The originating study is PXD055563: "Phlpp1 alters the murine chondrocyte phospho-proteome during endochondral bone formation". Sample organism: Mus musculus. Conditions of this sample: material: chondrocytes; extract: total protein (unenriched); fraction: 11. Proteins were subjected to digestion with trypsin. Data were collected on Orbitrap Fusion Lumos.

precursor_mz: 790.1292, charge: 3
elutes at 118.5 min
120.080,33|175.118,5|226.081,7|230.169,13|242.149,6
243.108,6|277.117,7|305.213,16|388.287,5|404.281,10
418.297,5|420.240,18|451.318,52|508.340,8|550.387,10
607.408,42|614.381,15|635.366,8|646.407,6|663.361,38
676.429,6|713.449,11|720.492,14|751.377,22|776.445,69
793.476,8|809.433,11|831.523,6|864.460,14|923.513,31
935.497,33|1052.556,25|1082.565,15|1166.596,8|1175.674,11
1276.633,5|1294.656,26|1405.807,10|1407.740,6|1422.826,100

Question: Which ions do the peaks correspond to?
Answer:
ion	m/z
y(1) +K[TMTpro]	451.318
y(2) +V	550.387
y(3) +G	607.408
y(4) +I	720.492
b(1) +[TMTpro]-N[Deamidated]	420.240
b(4) +SGV	663.361
b(5) +L	776.445
b(6) +F	923.513
b(7) +E	1052.556
b(8) +N	1166.596
b(9) +Q	1294.656
b(10) +L	1407.740
y(5)-NH3	831.523
a(4)	635.366
int. QL	242.149
int. NQ	243.108
int. FE	277.117
Imm-F	120.080
tag ion	305.213

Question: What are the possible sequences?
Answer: [TMTpro]-N[Deamidated]SGVLFENQLLQIGVK[TMTpro]
Confidence: confident, 99%

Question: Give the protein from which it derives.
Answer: AP-2 complex subunit alpha-1 (Ap2a1, P17426), residues 751 to 766.